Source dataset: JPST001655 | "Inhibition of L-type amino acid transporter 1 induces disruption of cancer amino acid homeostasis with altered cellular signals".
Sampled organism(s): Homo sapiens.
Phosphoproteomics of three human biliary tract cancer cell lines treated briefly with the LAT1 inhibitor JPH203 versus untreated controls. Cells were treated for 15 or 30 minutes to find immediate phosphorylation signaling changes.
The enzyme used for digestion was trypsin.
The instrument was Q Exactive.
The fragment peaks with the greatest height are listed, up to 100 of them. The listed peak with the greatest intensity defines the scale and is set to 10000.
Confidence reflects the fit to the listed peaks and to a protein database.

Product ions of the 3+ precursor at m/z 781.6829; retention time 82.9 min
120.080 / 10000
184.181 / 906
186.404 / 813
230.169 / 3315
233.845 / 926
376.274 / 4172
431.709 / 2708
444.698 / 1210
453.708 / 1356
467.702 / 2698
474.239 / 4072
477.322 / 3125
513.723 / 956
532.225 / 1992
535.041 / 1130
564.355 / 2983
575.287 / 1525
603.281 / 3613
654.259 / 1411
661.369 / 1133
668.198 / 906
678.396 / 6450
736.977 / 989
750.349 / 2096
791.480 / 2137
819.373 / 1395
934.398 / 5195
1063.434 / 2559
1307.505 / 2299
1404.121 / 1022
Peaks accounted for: 376.274 y1 +K[TMT6plex], 477.322 y2 +T, 564.355 y3 +S, 678.396 y4 +N, 791.480 y5 +L, 474.239 b2 +[TMT6plex]-ED, 603.281 b3 +E, 750.349 b4 +F, 661.369 y4-NH3, 819.373 b5-H3PO4, 934.398 b6-H3PO4, 1063.434 b7-H3PO4, 1307.505 b9-H3PO4, 575.287 a3, 120.080 imm(F), 230.169 tag ion
Best candidate: [TMT6plex]-EDEFS[Phospho]DEEDFLNSTK[TMT6plex], 0.99
Modifications: a TMT 6/10/11-plex tag on the N-terminus, phosphorylation on S5 and a TMT 6/10/11-plex tag on K15
Chemical formula: C92[13C]8H150N19[15N]2O41P
Calculated monoisotopic mass: 2342.0245 Da
Precursor error: +1.0 ppm
Explained intensity: 75%
Cleavages seen: 8 of 14
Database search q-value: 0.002
Protein match: Deoxynucleotidyltransferase terminal-interacting protein 2 (DNTTIP2, Q5QJE6)
Location: 539-553
Protein's organism: Homo sapiens
Neutral mass: 2342.027 Da